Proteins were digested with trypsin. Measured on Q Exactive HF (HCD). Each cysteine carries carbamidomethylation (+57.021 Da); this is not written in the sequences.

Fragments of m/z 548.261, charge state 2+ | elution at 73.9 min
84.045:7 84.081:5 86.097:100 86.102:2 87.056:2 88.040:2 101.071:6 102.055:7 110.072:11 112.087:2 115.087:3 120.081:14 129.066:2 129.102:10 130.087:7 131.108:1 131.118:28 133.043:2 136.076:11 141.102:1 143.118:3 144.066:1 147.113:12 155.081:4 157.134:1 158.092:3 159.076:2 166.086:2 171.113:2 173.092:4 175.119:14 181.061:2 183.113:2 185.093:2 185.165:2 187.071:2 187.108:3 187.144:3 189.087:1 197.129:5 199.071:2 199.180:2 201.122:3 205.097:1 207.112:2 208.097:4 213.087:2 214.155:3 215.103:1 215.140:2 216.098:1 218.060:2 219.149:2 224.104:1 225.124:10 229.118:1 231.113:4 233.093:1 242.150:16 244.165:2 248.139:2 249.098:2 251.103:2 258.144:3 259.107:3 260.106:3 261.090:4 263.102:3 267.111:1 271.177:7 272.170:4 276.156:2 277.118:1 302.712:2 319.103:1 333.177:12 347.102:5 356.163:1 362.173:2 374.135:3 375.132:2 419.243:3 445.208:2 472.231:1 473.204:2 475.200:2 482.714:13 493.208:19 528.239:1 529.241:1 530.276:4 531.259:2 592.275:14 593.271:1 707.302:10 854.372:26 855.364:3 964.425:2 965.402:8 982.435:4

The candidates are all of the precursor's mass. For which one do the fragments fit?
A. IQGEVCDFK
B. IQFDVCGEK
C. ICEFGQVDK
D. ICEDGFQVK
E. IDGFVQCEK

Candidate B. Matched b and y fragment ions: 4 for A, 9 for B, 2 for C, 2 for D and 4 for E.

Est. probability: 0.99
Assignments:
84.05,imm. E-H2O
84.08,imm. K-NH3
86.10,imm. L/I
88.04,imm. D
101.07,imm. Q
102.06,imm. E
120.08,imm. F
129.10,y1-H2O
130.09,y1-NH3
133.04,imm. C(cam)
147.11,y1
159.08,internal-GE-CO
187.07,internal-GE
187.11,internal-DV-CO
214.16,a2
215.10,internal-DV
218.06,internal-CG
225.12,b2-NH3
242.15,b2
258.14,y2-H2O
260.11,internal-VC
263.10,internal-FD
276.16,y2
333.18,y3
347.10,internal-CGE
362.17,internal-FDV
375.13,internal-DVC
475.20,y4-H2O
482.71,y8-H2O++
493.21,y4
592.28,y5
707.30,y6
854.37,y7
964.43,y8-H2O
965.40,y8-NH3
982.44,y8